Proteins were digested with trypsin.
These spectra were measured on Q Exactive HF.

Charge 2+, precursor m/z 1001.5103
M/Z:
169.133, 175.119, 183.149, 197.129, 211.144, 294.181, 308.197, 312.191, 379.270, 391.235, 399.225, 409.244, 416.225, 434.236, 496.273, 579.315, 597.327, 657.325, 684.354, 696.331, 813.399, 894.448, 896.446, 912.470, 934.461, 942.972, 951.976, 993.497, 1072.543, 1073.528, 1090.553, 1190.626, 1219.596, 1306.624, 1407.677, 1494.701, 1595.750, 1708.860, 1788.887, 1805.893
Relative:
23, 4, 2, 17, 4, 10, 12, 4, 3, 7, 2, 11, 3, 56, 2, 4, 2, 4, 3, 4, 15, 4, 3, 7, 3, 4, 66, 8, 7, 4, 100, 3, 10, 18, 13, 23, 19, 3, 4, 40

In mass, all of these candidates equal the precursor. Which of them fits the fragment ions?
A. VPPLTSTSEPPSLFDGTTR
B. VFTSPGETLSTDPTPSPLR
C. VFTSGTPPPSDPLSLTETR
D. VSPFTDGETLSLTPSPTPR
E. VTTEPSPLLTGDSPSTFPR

Answer: A
Count of matched b and y ions: 16 for A, 2 for B, 2 for C, 2 for D and 2 for E.

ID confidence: confident
Peak annotations:
| m/z | ion |
|---|---|
| 169.133 | a(2) |
| 175.119 | y(1) |
| 183.149 | internal-PL-CO |
| 197.129 | b(2) |
| 211.144 | internal-PL |
| 294.181 | b(3) |
| 308.197 | internal-PPL |
| 312.191 | internal-PLT |
| 399.225 | internal-PLTS |
| 409.244 | internal-PPLT |
| 416.225 | y(4)-H2O |
| 434.236 | y(4) |
| 496.273 | internal-PPLTS |
| 597.327 | internal-PPLTST |
| 657.325 | internal-PPSLFD |
| 696.331 | y(6) |
| 894.448 | b(9)-H2O |
| 896.446 | y(8) |
| 912.470 | b(9) |
| 942.972 | y(18)-H2O(2+) |
| 951.976 | y(18)(2+) |
| 993.497 | y(9) |
| 1072.543 | y(10)-H2O |
| 1073.528 | y(10)-NH3 |
| 1090.553 | y(10) |
| 1219.596 | y(11) |
| 1306.624 | y(12) |
| 1407.677 | y(13) |
| 1494.701 | y(14) |
| 1595.750 | y(15) |
| 1805.893 | y(17) |